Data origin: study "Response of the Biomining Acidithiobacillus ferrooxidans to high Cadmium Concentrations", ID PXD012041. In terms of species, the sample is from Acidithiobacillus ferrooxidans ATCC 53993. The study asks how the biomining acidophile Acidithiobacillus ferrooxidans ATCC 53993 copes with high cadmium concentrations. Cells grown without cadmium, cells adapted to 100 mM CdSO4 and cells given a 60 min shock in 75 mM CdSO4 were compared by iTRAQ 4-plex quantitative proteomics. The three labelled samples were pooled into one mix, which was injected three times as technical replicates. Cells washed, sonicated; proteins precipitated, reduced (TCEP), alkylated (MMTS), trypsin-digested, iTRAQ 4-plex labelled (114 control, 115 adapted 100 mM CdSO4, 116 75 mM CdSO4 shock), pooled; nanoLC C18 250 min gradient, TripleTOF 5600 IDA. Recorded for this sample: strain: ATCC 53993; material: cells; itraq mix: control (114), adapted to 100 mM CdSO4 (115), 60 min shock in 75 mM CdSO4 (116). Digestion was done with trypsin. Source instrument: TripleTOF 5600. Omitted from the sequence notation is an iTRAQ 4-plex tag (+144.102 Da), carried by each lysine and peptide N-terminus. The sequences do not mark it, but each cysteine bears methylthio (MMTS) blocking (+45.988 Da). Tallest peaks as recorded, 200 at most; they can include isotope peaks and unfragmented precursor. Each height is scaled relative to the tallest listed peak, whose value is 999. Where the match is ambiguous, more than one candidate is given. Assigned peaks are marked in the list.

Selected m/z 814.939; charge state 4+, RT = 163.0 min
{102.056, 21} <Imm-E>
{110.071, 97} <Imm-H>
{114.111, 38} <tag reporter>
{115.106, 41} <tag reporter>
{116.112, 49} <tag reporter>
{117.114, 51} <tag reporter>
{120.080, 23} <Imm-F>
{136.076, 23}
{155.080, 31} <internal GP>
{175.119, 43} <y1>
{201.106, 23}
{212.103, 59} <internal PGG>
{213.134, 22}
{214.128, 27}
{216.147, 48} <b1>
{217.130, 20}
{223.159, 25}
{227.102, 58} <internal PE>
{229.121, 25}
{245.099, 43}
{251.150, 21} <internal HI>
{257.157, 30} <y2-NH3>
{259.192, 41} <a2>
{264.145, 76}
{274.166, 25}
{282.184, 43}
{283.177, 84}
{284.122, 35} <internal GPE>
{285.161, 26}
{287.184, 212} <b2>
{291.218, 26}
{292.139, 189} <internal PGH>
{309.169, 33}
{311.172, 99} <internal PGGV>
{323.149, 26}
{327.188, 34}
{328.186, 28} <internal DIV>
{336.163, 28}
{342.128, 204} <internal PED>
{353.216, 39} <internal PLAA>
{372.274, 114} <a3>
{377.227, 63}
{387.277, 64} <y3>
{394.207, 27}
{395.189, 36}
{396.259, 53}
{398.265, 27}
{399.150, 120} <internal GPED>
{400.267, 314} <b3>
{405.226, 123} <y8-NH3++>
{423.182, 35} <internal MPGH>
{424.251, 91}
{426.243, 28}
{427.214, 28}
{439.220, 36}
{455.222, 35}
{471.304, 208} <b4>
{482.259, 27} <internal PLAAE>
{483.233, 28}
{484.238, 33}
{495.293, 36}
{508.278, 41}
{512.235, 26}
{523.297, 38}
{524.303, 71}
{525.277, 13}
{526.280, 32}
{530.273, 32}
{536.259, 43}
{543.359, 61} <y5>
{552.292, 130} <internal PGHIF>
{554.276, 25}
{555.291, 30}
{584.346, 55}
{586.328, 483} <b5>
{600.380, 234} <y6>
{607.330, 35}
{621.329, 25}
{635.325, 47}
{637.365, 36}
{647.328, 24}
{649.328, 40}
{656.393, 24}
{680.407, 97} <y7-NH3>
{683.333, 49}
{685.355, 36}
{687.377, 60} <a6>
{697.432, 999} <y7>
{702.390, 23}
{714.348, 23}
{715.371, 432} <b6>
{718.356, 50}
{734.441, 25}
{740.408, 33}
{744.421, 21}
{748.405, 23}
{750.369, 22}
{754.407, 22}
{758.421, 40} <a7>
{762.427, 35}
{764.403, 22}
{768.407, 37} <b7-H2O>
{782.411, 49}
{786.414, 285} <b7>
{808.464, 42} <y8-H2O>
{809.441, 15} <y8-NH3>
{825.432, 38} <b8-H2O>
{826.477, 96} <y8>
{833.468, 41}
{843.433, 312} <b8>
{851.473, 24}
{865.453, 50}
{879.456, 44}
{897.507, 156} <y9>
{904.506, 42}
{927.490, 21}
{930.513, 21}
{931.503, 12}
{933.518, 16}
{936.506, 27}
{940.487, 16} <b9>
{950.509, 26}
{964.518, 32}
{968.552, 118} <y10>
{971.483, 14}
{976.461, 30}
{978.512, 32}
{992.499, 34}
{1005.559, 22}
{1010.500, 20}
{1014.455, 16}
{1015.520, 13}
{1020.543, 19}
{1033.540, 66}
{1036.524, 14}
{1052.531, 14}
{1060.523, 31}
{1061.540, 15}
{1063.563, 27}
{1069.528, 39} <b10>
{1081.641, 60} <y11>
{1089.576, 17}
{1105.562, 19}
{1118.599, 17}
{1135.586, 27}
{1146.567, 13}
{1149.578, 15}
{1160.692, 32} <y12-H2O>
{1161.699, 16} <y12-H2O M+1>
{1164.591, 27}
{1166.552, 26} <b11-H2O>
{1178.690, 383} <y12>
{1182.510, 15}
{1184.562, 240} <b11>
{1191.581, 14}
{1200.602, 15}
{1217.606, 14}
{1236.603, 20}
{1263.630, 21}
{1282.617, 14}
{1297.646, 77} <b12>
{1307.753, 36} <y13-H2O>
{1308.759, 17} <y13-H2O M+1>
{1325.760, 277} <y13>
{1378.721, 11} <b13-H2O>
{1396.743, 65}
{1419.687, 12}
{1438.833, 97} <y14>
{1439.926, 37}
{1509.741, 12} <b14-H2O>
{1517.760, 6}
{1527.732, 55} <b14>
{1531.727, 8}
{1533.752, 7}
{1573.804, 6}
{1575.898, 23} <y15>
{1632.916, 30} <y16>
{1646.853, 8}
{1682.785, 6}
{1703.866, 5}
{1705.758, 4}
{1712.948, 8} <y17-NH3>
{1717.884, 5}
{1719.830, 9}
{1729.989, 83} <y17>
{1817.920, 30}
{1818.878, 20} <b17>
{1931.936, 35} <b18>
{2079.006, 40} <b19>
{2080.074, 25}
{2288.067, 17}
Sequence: AAIADEAGPEDIVMPGHIFPLAAEPGGVLVR [99%]
Modifications: only the fixed ones
Molecular formula: C144[13C]3H234N37[15N]O43S
Monoisotopic mass: 3255.7084 Da
Share of listed intensity explained: 69%
Cleavages seen: 27 of 30
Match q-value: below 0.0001
Species: Acidithiobacillus ferrooxidans
Observed mass: 3255.727 Da